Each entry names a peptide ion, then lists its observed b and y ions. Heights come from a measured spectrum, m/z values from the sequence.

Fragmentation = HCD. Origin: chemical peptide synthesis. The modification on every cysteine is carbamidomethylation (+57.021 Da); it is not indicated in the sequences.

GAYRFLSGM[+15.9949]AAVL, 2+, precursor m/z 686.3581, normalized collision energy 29
peak 129.066 1 b2
peak 132.102 6 y1
peak 231.170 40 y2
peak 292.129 1 b3
peak 302.207 2 y3
peak 373.245 1 y4
peak 426.722 5 b8++
peak 448.230 8 b4
peak 500.239 87 b9++
peak 535.758 100 b10++
peak 571.277 42 b11++
peak 577.301 1 y6
peak 595.299 5 b5
peak 620.811 4 b12++
peak 664.333 1 y7
peak 708.383 29 b6
peak 777.417 3 y8
peak 795.415 13 b7
peak 852.436 12 b8
peak 999.472 16 b9
peak 1070.509 19 b10
peak 1080.587 1 y10
peak 1141.546 68 b11
peak 1240.614 6 b12
peak 1243.650 1 y11

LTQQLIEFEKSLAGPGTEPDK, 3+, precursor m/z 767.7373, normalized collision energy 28
peak 147.113 5 y1
peak 215.139 35 b2
peak 343.198 4 b3
peak 359.193 51 y3
peak 372.182 34 y7++
peak 400.693 17 y8++
peak 436.211 4 y9++
peak 471.256 30 b4
peak 488.235 5 y4
peak 584.340 24 b5
peak 600.317 13 y12++
peak 659.356 17 b11++
peak 664.838 5 y13++
peak 697.424 5 b6
peak 738.372 26 y14++
peak 743.357 49 y7
peak 800.378 100 y8
peak 802.894 61 y15++
peak 859.436 95 y16++
peak 871.416 92 y9
peak 915.978 71 y17++
peak 972.010 34 b18++
peak 980.007 74 y18++
peak 984.500 17 y10
peak 1044.036 57 y19++
peak 1071.532 39 y11
peak 1094.560 35 y20++
peak 1199.627 6 y12

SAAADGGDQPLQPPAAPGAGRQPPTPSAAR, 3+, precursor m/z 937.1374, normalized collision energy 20
peak 159.076 1 b2
peak 230.114 2 b3
peak 301.151 1 b4
peak 416.178 1 b5
peak 569.310 1 y11++
peak 645.247 2 b8
peak 681.865 13 y14++
peak 717.384 3 y15++
peak 773.306 9 b9
peak 801.429 3 y17++
peak 849.955 100 y18++
peak 870.359 1 b10
peak 913.985 7 y19++
peak 970.527 1 y20++
peak 983.443 3 b11
peak 1019.053 34 y21++
peak 1083.082 3 y22++
peak 1111.501 18 b12
peak 1140.596 2 y23++
peak 1169.107 3 y24++
peak 1197.617 4 y25++
peak 1255.131 4 y26++
peak 1290.649 2 y27++
peak 1447.681 1 b16

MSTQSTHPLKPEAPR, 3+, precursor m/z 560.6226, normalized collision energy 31
peak 175.119 9 y1
peak 219.080 20 b2
peak 272.172 33 y2
peak 285.156 16 y5++
peak 320.127 2 b3
peak 343.209 14 y3
peak 349.203 8 y6++
peak 448.186 2 b4
peak 454.272 23 y8++
peak 472.251 4 y4
peak 522.801 14 y9++
peak 569.304 64 y5
peak 573.325 6 y10++
peak 616.841 54 y11++
peak 680.870 27 y12++
peak 697.399 10 y6
peak 704.848 9 b13++
peak 731.394 73 y13++
peak 773.325 4 b7
peak 774.910 100 y14++
peak 810.483 5 y7
peak 907.536 55 y8
peak 1044.595 4 y9
peak 1232.675 2 y11